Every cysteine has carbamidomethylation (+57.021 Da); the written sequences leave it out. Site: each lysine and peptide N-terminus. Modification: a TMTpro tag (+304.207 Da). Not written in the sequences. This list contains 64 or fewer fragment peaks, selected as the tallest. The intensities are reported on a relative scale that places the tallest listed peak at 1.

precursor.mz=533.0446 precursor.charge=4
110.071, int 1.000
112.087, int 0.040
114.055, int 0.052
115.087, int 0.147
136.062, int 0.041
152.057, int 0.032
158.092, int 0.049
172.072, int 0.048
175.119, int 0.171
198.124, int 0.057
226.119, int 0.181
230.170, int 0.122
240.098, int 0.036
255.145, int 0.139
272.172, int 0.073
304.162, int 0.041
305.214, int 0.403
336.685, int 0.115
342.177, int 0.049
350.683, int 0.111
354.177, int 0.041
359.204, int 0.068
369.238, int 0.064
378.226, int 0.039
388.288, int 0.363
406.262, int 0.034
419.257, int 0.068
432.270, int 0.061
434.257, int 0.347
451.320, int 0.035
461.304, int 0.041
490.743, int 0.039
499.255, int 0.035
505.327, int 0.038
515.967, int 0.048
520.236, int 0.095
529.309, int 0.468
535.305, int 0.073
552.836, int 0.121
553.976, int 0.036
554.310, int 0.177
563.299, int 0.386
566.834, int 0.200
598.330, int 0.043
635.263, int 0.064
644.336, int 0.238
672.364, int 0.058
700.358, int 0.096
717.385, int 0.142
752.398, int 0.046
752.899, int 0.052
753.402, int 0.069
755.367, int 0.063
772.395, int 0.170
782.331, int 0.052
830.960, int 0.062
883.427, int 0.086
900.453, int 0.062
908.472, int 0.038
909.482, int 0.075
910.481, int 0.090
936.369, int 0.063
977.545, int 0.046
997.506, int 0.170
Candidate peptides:
#1 EEHKPQQN(deam)GISPR [99%]
Chemical formula: C79[13C]14H151N23[15N]4O29
Calculated monoisotopic mass: 2128.1522 Da
Matched intensity: 65%
Bond coverage: 11 of 12
From protein: Ubiquitin carboxyl-terminal hydrolase 13 (USP13, Q92995)
Neutral mass: 2128.149 Da
Order not shown by the fragments: G9-I10
Peak assignments: 110.071: imm. H | 529.309: y(5) | 305.214: intact tag | 563.299: b(2) | 434.257: b(1) | 644.336: y(6) | 566.834: b(4) 2+ | 226.119: internal PQ | 175.119: y(1) | 997.506: y(9) | 772.395: y(7) | 255.145: y(2)-NH3 | 350.683: b(3) 2+ | 700.358: b(3) | 883.427: y(8)-NH3 | 535.305: a(2) | 272.172: y(2) | 359.204: y(3) | 755.367: y(7)-NH3 | 900.453: y(8) | 672.364: a(3) | 198.124: internal PQ-CO | 158.092: y(1)-NH3 | 342.177: y(3)-NH3 | 354.177: internal PQQ | 112.087: imm. R-NH3 | 378.226: b(4) 3+ | 490.743: y(9)-NH3 2+ | 499.255: y(9) 2+ | 406.262: a(1)

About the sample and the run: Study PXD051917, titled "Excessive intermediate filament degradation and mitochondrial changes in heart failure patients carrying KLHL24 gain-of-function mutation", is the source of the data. The analysed material came from Homo sapiens. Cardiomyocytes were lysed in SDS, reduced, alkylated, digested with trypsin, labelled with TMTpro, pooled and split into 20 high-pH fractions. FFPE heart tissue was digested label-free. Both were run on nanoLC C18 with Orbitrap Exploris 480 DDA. Digestion protease: trypsin. The spectra come from Orbitrap Exploris 480, and fragmentation was by HCD.